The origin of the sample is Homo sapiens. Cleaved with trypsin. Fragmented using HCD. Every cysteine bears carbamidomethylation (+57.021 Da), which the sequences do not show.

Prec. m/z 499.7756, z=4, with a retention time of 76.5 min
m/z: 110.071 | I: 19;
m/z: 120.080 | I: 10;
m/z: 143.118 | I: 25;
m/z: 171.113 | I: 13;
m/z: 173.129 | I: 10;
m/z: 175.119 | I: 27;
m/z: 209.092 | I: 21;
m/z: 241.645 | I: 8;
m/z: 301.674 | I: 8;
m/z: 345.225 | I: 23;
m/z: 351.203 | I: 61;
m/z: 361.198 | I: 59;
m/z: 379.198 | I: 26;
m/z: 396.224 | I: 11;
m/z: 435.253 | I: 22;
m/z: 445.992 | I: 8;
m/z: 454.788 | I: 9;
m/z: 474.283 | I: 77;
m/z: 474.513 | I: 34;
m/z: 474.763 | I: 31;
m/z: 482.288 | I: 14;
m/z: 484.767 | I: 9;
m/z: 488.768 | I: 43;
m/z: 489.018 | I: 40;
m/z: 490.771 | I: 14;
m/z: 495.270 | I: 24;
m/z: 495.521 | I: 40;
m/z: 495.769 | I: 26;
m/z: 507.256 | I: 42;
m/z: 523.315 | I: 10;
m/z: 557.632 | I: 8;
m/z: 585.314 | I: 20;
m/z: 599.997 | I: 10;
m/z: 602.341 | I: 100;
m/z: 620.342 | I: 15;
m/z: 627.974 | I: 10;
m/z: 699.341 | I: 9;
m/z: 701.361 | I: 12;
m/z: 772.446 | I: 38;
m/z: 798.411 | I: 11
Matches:
#1 TPKDFFTNHTLVLHVAR, probability 0.90
Elemental formula: C92H142N26O24
Error: +2.1 ppm
Species: Homo sapiens
Neutral mass: 1995.073 Da
Marked peaks:
110.071: immonium H
120.080: immonium F
171.113: a2
175.119: y1
241.645: y4^2+
345.225: y3
454.788: y8^2+
474.513: y16^4+
474.763: y16^4+ M+1
482.288: y4
495.270: precursor-H2O^4+
495.521: precursor-NH3^4+
495.769: precursor-NH3^4+ M+1
523.315: y9^2+
599.997: y15^3+
701.361: b12^2+